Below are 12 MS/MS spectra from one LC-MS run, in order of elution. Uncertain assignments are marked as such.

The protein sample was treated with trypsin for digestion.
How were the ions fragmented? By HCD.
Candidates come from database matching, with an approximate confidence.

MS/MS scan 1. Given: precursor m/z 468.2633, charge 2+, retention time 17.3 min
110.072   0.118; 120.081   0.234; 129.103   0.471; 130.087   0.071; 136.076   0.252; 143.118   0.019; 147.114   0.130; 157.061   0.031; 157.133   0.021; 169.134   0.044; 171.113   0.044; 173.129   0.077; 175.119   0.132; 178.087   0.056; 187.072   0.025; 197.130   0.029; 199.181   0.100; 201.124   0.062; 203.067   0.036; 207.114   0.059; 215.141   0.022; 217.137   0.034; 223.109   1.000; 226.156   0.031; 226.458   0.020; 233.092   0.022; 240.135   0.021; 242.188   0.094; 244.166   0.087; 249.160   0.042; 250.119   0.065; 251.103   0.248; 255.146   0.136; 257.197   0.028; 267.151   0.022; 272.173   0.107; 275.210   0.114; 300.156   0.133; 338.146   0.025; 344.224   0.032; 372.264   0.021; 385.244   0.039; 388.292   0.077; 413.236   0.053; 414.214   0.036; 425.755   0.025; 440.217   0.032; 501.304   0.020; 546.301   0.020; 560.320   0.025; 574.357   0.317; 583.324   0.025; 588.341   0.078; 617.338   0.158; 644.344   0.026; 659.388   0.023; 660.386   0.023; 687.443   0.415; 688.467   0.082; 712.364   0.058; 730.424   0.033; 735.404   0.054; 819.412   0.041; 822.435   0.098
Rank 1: LSFSEKPK - 98%
Measured neutral mass: 934.512 Da
Interpreted peaks: immonium F (120.081), y1-18 (129.103), y1-17 (130.087), y1 (147.114), a2 (173.129), b2 (201.124), y2-18 (226.156), y2 (244.166), y3 (372.264), y4 (501.304), y5 (588.341), y6 (735.404), y7 (822.435)

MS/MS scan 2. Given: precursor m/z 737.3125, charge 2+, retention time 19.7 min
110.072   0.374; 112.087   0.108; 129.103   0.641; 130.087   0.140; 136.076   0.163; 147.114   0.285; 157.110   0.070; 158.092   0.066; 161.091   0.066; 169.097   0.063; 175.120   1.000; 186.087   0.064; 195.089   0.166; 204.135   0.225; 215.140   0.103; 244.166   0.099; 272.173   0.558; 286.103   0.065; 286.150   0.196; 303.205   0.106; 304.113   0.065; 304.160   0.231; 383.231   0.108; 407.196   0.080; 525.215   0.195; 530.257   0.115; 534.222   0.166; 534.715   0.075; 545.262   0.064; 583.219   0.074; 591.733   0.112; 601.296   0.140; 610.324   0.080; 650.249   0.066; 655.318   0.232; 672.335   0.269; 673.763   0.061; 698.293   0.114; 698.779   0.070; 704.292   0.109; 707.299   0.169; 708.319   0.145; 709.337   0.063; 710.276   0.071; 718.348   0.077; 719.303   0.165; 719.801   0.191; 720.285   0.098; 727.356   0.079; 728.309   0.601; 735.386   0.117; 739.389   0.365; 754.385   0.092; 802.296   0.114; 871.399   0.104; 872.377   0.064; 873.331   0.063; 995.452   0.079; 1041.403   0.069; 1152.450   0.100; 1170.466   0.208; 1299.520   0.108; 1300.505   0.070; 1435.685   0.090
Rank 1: KYDEIDAAPEER, carrying a calcium ion in place of two protons (+37.947 Da) at an undetermined site - 90%
Measured neutral mass: 1472.610 Da
Interpreted peaks: immonium R-17 (112.087), immonium Y (136.076), y1-18 (157.110), y1-17 (158.092), int(AP) (169.097), y1 (175.120), y2-18 (286.150), y2 (304.160), b3 (407.196), y9-18^2 (525.215), y4 (530.257), y9^2 (534.222), y10-17^2 (583.219), y10^2 (591.733), y5 (601.296), b11^2 (650.249), y6 (672.335), prec-18^2 (728.309), b6 (802.296), b7 (873.331), b10-18 (1152.450), b10 (1170.466), b11 (1299.520)

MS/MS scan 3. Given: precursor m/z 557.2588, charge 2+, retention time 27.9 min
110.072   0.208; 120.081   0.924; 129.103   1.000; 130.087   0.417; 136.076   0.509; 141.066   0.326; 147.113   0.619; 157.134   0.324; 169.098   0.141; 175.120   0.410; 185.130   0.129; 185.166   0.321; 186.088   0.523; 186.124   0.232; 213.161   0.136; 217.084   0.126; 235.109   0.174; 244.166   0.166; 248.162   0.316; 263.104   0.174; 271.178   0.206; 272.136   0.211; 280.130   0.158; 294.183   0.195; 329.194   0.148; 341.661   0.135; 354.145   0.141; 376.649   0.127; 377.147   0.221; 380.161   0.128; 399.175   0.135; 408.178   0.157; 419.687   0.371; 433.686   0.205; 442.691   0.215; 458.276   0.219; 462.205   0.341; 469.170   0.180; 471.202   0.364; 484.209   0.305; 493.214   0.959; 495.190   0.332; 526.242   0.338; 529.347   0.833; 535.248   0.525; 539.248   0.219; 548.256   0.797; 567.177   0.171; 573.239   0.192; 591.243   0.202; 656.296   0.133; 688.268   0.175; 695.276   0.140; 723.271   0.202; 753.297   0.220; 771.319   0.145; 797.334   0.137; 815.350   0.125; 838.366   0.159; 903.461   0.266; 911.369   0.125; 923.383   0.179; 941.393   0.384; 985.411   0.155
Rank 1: GGAIDDSVITK with a calcium ion in place of two protons (+37.947 Da); the site is not settled - 90%
Measured neutral mass: 1112.503 Da
Interpreted peaks: y1-18 (129.103), y1-17 (130.087), y1 (147.113), b3 (186.088), y2 (248.162), y7-18^2 (399.175), y7^2 (408.178), prec-18^2 (548.256), b6 (567.177), y7-18 (797.334), y7 (815.350)

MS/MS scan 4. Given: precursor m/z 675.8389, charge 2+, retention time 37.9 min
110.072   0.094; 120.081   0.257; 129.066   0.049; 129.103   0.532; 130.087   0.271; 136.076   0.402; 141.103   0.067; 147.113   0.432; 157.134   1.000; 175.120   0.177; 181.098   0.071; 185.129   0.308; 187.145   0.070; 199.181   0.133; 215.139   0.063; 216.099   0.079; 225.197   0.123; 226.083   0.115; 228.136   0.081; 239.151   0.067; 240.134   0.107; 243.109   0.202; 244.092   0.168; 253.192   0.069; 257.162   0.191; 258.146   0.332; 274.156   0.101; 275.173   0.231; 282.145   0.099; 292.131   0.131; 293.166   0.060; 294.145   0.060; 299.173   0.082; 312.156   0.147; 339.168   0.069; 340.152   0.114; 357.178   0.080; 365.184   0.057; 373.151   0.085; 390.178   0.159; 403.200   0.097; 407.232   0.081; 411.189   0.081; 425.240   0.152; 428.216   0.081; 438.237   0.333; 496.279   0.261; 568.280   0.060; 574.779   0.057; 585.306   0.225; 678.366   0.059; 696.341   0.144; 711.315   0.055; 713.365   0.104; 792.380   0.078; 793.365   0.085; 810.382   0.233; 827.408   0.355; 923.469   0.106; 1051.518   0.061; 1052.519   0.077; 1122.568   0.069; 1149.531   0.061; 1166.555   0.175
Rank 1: no reliable match
Measured neutral mass: 1349.663 Da

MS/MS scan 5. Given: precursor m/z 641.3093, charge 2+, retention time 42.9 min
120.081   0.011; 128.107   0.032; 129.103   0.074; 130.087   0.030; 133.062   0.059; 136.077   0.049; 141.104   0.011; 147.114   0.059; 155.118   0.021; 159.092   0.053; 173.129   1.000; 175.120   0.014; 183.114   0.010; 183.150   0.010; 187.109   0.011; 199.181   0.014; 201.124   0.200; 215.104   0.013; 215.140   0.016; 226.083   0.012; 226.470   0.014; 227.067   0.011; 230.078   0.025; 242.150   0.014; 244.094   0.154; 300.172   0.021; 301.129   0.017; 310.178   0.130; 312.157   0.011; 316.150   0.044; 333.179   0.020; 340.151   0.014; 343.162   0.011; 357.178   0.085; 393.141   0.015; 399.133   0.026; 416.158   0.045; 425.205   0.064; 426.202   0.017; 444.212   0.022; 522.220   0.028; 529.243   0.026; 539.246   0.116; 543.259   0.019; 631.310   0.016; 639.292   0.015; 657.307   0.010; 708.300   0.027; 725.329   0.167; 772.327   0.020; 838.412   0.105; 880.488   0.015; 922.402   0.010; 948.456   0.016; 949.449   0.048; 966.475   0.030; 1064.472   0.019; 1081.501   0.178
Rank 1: not identified
Measured neutral mass: 1280.604 Da

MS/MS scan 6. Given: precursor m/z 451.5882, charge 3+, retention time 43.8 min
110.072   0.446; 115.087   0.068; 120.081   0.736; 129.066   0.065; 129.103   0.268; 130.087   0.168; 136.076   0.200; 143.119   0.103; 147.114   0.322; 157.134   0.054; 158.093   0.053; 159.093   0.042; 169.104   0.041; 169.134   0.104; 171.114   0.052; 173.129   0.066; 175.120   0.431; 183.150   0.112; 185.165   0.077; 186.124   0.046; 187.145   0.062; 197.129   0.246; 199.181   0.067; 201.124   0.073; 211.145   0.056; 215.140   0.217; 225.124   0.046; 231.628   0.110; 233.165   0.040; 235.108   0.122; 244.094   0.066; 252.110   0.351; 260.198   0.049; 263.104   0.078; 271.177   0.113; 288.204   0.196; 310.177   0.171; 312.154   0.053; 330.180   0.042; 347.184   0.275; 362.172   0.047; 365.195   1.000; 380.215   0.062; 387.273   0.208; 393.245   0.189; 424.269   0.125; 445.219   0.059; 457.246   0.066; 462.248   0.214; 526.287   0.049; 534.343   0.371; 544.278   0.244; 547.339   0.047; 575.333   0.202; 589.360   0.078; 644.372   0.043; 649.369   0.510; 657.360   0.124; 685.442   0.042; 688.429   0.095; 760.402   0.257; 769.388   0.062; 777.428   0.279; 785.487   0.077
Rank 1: HNIPIQDFVIR at M+1 - 50% / HNIPLQDFVIR at M+1 - 50%
The I/L forms fit the peaks equally well.
Measured neutral mass: 1351.743 Da (M+1 peak)
Interpreted peaks (best match): immonium H (110.072), immonium F (120.081), y1-17 (158.093), y1 (175.120), int(IP-28) (183.150), int(IP) (211.145), b4^2 (231.628), int(DF-28) (235.108), int(QD) (244.094), b2 (252.110), int(DF) (263.104), y2-17 (271.177), y2 (288.204), b3-18 (347.184), int(DFV) (362.172), b3 (365.195), y6-18^2 (380.215), y3 (387.273), b4-17 (445.219), b4 (462.248), y4 (534.343), a5 (547.339), b5 (575.333), y5 (649.369), y6-17 (760.402), y6 (777.428)

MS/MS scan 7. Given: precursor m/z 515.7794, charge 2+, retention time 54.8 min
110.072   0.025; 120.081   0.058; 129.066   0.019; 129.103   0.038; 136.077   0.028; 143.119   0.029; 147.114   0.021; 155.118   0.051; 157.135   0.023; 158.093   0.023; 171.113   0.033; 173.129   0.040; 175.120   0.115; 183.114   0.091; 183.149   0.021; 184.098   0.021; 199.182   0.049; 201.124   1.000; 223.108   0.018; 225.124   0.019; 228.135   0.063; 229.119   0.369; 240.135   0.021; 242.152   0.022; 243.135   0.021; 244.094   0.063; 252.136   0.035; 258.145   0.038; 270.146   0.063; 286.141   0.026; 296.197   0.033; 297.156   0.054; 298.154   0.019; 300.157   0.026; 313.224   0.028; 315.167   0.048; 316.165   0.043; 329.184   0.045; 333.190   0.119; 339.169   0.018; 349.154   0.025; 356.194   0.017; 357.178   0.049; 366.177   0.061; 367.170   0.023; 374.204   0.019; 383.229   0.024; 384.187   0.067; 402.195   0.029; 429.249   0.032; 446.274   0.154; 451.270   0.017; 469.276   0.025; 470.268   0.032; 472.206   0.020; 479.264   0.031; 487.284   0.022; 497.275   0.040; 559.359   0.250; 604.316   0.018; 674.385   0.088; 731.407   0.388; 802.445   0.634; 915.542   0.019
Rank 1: N[+0.9840]LAGDIIGTR - 99%
Measured neutral mass: 1029.544 Da
Interpreted peaks: int(AG) (129.066), int(IG-28) (143.119), y1-17 (158.093), int(IG) (171.113), y1 (175.120), a2 (201.124), b2 (229.119), int(LAG) (242.152), int(AGD) (244.094), int(GDI) (286.141), b3 (300.157), y3-17 (316.165), y6-17^2 (329.184), y3 (333.190), b4-18 (339.169), b4 (357.178), y4-17 (429.249), y4 (446.274), b5 (472.206), y5 (559.359), y6 (674.385), y7 (731.407), y8 (802.445)

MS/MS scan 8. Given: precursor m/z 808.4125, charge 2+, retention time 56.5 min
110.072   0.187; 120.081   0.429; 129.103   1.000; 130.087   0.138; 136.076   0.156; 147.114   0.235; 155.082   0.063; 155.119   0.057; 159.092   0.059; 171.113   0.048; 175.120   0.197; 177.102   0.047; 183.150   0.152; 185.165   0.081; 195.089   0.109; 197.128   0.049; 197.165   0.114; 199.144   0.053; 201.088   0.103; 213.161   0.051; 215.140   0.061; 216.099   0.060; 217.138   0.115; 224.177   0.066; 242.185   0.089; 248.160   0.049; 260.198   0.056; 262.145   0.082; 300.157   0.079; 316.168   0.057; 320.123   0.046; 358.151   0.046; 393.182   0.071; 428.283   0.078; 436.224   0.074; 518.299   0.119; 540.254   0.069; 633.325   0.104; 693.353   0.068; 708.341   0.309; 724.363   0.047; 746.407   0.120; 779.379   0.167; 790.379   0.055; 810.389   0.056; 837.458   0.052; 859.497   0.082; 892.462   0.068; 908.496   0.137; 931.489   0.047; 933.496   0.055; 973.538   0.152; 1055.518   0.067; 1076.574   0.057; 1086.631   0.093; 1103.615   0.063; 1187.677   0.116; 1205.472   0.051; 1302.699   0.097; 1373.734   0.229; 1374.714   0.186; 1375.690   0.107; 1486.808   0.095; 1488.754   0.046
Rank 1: KLDGFYIAPAFMDK - 99%
Measured neutral mass: 1614.810 Da
Interpreted peaks: immonium F (120.081), y1-18 (129.103), y1-17 (130.087), immonium Y (136.076), y1 (147.114), b2-18 (224.177), b2 (242.185), y2 (262.145), int(PAF) (316.168), int(DGF) (320.123), y3 (393.182), y4 (540.254), y6 (708.341), b6 (724.363), y7 (779.379), b7 (837.458), y8 (892.462), b8 (908.496), y9 (1055.518), b10 (1076.574)

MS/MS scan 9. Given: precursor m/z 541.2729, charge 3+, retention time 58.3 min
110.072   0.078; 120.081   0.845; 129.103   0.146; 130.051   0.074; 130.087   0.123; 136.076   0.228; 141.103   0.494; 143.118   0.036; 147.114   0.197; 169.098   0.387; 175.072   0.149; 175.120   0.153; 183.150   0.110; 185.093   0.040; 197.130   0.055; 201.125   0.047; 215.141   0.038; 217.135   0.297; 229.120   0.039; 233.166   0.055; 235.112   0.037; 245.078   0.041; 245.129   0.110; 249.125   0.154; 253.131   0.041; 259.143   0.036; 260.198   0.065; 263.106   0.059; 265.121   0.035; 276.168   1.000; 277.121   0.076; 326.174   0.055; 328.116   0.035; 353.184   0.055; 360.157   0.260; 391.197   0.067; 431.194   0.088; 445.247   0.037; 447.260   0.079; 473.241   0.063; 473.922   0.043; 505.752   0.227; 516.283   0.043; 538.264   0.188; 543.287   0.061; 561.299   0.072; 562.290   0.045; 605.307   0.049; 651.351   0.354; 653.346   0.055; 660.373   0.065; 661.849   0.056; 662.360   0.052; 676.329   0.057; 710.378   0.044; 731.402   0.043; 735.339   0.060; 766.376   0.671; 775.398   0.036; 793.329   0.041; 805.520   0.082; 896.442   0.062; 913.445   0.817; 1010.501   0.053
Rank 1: DSPLDVVVVNDSGGVK + a sodium ion in place of a proton (+21.982 Da) (site open) - 40%
Measured neutral mass: 1620.797 Da
Interpreted peaks: y1-18 (129.103), y1-17 (130.087), y1 (147.114), a2 (175.072), y5 (447.260), y14^3 (473.922), y6 (562.290), y12^2 (605.307), y13-17^2 (653.346), y13^2 (661.849), y7 (676.329), y14^2 (710.378), y8 (775.398)

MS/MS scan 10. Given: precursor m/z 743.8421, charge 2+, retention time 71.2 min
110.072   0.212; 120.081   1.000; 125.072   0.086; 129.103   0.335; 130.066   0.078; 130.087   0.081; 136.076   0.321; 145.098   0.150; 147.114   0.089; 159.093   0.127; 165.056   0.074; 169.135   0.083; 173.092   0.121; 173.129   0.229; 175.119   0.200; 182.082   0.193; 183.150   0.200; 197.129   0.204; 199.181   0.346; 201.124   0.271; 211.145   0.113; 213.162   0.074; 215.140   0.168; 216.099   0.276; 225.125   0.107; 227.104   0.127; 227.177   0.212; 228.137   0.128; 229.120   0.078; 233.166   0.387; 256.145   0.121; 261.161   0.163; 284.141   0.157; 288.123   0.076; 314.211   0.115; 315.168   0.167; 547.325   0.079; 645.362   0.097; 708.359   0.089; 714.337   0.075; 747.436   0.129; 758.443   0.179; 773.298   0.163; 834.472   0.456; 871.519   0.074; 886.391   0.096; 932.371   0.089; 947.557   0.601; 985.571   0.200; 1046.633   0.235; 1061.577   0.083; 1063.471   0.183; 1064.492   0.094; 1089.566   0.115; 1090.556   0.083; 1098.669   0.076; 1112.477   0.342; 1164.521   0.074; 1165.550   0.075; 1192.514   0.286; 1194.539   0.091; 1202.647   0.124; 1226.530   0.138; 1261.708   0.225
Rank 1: FLNPEIPDDEIY, carrying a sodium ion in place of a proton (+21.982 Da) at an undetermined site - 90%
Measured neutral mass: 1485.670 Da
Interpreted peaks: immonium F (120.081), immonium Y (136.076), y1 (182.082), a2 (233.166), b2 (261.161), y6 (773.298), y7 (886.391), b9 (1063.471), y9 (1112.477), a10 (1164.521), b10 (1192.514), y10 (1226.530)

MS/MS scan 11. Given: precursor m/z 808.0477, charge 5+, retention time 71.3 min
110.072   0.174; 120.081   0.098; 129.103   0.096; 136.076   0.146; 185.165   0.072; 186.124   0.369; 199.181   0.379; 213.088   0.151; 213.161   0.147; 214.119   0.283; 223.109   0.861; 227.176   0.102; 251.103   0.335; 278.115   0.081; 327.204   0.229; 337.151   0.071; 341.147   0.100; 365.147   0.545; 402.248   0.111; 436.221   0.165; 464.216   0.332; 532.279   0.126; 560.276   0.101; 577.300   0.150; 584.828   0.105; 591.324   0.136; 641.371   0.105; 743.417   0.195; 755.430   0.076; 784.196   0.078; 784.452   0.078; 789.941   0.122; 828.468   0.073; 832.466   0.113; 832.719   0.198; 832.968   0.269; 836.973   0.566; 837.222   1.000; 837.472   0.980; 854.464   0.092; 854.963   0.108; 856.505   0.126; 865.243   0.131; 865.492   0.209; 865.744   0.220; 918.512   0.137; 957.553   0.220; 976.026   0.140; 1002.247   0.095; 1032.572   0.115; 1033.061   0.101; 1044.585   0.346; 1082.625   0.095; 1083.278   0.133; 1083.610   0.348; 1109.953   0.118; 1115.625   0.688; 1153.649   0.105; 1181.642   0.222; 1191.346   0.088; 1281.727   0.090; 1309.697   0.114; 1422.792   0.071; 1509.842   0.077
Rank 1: SYNVLIPDQGIALRGLFIIDKEGVIQHSTINNLGIGR at M+2 - 60% / SYNVLIPDQ[+0.9840]GIALRGLFIIDKEGVIQHSTINNLGIGR at M+1 - 35%
The extra dalton could be deamidation or an isotope peak.
Measured neutral mass: 4035.202 Da (M+2 peak)
Interpreted peaks (best match): immonium H (110.072), immonium F (120.081), immonium Y (136.076), int(VL-28) (185.165), int(NV-28) (186.124), int(LI-28) (199.181), int(PD) (213.088), int(VL) (213.161), int(NV) (214.119), a2 (223.109), int(LI) (227.176), b2 (251.103), int(YN) (278.115), int(NVL) (327.204), a3 (337.151), int(PDQ) (341.147), b3 (365.147), y4 (402.248), a4 (436.221), b4 (464.216), b5-17 (560.276), b5 (577.300), y11^2 (591.324), y7 (743.417), y15^2 (789.941), y16^2 (854.464), y16^2 iso1 (854.963), y8 (856.505), y17^2 (918.512), y9 (957.553), y18^2 (976.026), y28^3 (1002.247), y19^2 (1032.572), y10 (1044.585), y30^3 (1083.278), y30^3 iso1 (1083.610), y31^3 (1115.625), y21-18^2 (1153.649), y11 (1181.642), y12 (1309.697), y13 (1422.792)

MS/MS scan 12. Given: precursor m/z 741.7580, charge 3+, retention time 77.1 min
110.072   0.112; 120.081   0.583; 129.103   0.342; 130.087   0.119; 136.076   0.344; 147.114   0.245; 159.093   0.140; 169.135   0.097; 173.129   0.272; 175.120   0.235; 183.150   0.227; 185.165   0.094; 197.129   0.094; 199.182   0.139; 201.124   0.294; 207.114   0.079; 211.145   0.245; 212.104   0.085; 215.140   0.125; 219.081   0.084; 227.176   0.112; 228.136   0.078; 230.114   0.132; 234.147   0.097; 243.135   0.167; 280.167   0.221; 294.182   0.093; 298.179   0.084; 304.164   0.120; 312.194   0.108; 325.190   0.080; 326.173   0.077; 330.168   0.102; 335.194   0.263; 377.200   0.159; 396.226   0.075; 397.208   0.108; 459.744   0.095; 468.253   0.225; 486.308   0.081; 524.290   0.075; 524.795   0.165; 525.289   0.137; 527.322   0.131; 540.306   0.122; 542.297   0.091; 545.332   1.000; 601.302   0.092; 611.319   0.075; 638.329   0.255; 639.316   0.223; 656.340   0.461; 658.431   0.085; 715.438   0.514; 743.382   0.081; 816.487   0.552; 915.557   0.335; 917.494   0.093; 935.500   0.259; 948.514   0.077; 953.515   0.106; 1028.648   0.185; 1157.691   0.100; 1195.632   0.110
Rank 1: QTLAGANPLSIELVTALT[-18.0106]LTSK - 80%
Measured neutral mass: 2222.252 Da
Interpreted peaks: y1-18 (129.103), y1-17 (130.087), y1 (147.114), y3-18^2 (159.093), b2-18 (212.104), b2 (230.114), y2 (234.147), int(PLS-18) (280.167), int(PLS) (298.179), b3-18 (325.190), b3-17 (326.173), int(SIE) (330.168), y3 (335.194), b4-18 (396.226), b4-17 (397.208), b6-18 (524.290), int(PLSIE) (540.306), b6 (542.297), b7-18 (638.329), b7-17 (639.316), b7 (656.340), y7 (715.438), y8 (816.487), y9 (915.557), b10-18 (935.500), b10 (953.515), y10 (1028.648), y11 (1157.691), b12 (1195.632)